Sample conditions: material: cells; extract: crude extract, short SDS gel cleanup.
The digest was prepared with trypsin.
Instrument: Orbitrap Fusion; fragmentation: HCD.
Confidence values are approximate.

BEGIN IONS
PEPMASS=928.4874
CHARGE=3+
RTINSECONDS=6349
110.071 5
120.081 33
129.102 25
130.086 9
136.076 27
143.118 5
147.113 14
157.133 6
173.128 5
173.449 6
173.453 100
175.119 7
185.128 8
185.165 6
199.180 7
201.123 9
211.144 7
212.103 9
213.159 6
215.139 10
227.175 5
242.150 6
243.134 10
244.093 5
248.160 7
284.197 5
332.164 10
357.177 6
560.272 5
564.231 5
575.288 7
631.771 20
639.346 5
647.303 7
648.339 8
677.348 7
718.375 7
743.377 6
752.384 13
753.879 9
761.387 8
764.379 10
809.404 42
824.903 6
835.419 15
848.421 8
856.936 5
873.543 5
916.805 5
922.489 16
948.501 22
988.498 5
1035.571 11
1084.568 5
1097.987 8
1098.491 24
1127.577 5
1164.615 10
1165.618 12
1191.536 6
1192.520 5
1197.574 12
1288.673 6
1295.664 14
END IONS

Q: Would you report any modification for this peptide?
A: Affirmative: oxidation on M3.

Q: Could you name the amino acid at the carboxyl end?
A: Lysine, i.e. K.

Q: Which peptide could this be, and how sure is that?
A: IAM[+15.9949]VGSSVSPSIFDVLEIIGYEDVVK
Match confidence: confident
Could also be: none close

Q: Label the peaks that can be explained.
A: 809.404 (y7), 120.081 (imm. F), 136.076 (imm. Y), 129.102 (y1-18), 922.489 (y8), 147.113 (y1), 752.384 (y6), 1165.618 (y10 isotope), 1035.571 (y9), 1164.615 (y10), 332.164 (b3), 130.086 (y1-17), 848.421 (b9), 185.128 (b2), 761.387 (b8), 575.288 (b6), 157.133 (a2), 743.377 (b8-18), 173.128 (y3^2+), 560.272 (int. PSIFD), 1127.577 (b12-18), 284.197 (int. IIG)